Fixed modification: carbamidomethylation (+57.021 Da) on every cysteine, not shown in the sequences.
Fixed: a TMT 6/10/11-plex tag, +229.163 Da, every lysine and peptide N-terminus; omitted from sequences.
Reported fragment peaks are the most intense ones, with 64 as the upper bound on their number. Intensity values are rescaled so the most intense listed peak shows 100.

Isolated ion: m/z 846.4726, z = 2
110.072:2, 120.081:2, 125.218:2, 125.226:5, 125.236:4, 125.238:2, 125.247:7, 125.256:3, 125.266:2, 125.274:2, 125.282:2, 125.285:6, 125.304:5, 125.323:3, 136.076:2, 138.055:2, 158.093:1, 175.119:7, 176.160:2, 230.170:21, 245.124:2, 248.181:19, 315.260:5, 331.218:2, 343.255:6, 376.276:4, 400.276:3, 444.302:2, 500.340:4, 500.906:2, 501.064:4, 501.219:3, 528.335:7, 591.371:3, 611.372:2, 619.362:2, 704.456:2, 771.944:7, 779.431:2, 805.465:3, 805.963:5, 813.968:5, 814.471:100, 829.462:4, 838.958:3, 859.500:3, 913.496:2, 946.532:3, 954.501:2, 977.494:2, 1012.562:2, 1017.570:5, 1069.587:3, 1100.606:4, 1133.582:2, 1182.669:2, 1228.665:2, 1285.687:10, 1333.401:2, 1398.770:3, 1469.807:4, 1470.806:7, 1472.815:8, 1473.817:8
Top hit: LGQM(ox)ASSGVGLALSR (good)
Modifications: oxidation on M4
Intensity explained: 56%
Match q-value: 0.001
Protein match: Perilipin (plin3, A0A8C5F960)
Protein's organism: Gadus morhua
Measured neutral mass: 1690.931 Da
Residues whose order the peaks leave open: S7-G8, V9-G10, L11-S14
Fragment assignments:
- y1-NH3, 158.09
- y1, 175.12
- cleaved tag, 230.17
- y2-NH3, 245.12
- a1, 315.26
- b1, 343.26
- b2, 400.28
- a3, 500.34
- b3, 528.34
- b4-CH4SO, 611.37
- parent-CH4SO++, 814.47
- y9, 859.50
- b8-CH4SO, 913.50
- y10, 946.53
- b8, 977.49
- b9-CH4SO, 1012.56
- y11, 1017.57
- b10-CH4SO, 1069.59
- y12-CH4SO, 1100.61
- b10, 1133.58
- b11-CH4SO, 1182.67
- b11-H2O, 1228.67
- y14-CH4SO, 1285.69

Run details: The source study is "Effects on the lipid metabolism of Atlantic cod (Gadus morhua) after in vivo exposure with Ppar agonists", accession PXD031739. This sample is of Gadus morhua origin. Experimental condition: material: liver. The digesting enzyme was trypsin. Acquisition: HCD on Q Exactive.